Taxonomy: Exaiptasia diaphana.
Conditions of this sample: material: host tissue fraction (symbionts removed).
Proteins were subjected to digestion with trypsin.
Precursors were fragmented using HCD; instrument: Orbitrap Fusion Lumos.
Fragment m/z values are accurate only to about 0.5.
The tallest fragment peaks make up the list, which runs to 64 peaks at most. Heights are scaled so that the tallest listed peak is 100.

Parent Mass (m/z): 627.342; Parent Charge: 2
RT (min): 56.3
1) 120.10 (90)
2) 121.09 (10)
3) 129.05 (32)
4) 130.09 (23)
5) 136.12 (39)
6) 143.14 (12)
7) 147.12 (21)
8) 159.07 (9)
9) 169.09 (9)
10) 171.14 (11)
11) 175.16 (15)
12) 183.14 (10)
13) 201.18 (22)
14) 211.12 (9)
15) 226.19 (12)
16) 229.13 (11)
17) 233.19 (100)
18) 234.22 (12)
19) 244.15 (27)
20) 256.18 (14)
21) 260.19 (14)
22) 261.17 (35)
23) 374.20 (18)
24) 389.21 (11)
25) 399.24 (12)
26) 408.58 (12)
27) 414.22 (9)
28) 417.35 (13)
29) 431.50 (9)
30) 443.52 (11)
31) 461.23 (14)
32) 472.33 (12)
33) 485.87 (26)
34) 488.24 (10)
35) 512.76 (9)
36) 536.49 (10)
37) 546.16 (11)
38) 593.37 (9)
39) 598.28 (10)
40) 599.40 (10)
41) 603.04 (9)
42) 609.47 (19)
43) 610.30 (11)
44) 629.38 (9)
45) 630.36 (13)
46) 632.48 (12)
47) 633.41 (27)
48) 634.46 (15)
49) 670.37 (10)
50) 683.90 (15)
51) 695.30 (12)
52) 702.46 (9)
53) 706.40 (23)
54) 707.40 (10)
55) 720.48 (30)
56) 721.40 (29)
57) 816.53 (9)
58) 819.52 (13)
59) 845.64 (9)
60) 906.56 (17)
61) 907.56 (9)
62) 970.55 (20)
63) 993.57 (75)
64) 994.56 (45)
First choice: FLSSVSPFEIK (0.99)
Modified residues: none
Monoisotopic mass: 1252.6703 Da
Explained intensity: 35%
Backbone bonds with an ion: 9 of 10
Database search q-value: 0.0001
Source protein: Glutathione peroxidase (A0A913XFZ4)
Taxon: Exaiptasia diaphana
Neutral mass: 1252.669 Da
Order taken from the database: F1-L2
Explained peaks:
1) 120.10 (90) unknown
2) 121.09 (10) unknown
3) 129.05 (32) y1-H2O
4) 130.09 (23) unknown
5) 136.12 (39) unknown
6) 143.14 (12) unknown
7) 147.12 (21) y1
8) 159.07 (9) unknown
9) 169.09 (9) unknown
10) 171.14 (11) unknown
11) 175.16 (15) unknown
12) 183.14 (10) unknown
13) 201.18 (22) unknown
14) 211.12 (9) unknown
15) 226.19 (12) unknown
16) 229.13 (11) unknown
17) 233.19 (100) a2
18) 234.22 (12) unknown
19) 244.15 (27) unknown
20) 256.18 (14) unknown
21) 260.19 (14) y2
22) 261.17 (35) b2
23) 374.20 (18) unknown
24) 389.21 (11) y3
25) 399.24 (12) unknown
26) 408.58 (12) unknown
27) 414.22 (9) unknown
28) 417.35 (13) b4-H2O
29) 431.50 (9) unknown
30) 443.52 (11) unknown
31) 461.23 (14) unknown
32) 472.33 (12) unknown
33) 485.87 (26) unknown
34) 488.24 (10) unknown
35) 512.76 (9) unknown
36) 536.49 (10) y4
37) 546.16 (11) unknown
38) 593.37 (9) unknown
39) 598.28 (10) unknown
40) 599.40 (10) unknown
41) 603.04 (9) unknown
42) 609.47 (19) unknown
43) 610.30 (11) unknown
44) 629.38 (9) unknown
45) 630.36 (13) unknown
46) 632.48 (12) unknown
47) 633.41 (27) y5
48) 634.46 (15) unknown
49) 670.37 (10) unknown
50) 683.90 (15) unknown
51) 695.30 (12) unknown
52) 702.46 (9) y6-H2O
53) 706.40 (23) unknown
54) 707.40 (10) unknown
55) 720.48 (30) y6
56) 721.40 (29) unknown
57) 816.53 (9) unknown
58) 819.52 (13) y7
59) 845.64 (9) unknown
60) 906.56 (17) y8
61) 907.56 (9) y8 isotope
62) 970.55 (20) unknown
63) 993.57 (75) y9
64) 994.56 (45) unknown